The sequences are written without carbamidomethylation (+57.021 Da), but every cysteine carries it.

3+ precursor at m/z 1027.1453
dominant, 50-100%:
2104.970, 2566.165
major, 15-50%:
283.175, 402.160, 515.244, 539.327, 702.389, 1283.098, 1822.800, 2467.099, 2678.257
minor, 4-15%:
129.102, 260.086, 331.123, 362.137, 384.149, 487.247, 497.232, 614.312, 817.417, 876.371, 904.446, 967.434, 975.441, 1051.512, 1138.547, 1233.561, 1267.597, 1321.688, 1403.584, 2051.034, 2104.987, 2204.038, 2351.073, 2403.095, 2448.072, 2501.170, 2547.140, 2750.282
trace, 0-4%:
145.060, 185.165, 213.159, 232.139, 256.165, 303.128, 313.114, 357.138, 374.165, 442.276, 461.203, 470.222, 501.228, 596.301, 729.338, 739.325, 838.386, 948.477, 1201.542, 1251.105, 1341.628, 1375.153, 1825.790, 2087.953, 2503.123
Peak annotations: none made
Assignment: unknown
Observed mass: 3078.414 Da

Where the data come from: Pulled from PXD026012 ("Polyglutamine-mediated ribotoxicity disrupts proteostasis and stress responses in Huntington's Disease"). Species in the dataset: Homo sapiens and Mus musculus. The study asks how polyglutamine-expanded huntingtin disrupts translation, leading to ribosome pausing, collisions and eIF5A depletion in Huntington's disease models. Proteomics was done on isolated polysomes, including RNase-digested polysomes, and on detergent-resistant aggregate fractions from HD mouse brain and cultured cells. Sample details: method: HCD, Orbitrap MS/MS peak list (MaxQuant). The digest was prepared with trypsin. The software merged each recognised isotope cluster into one peak at charge 1.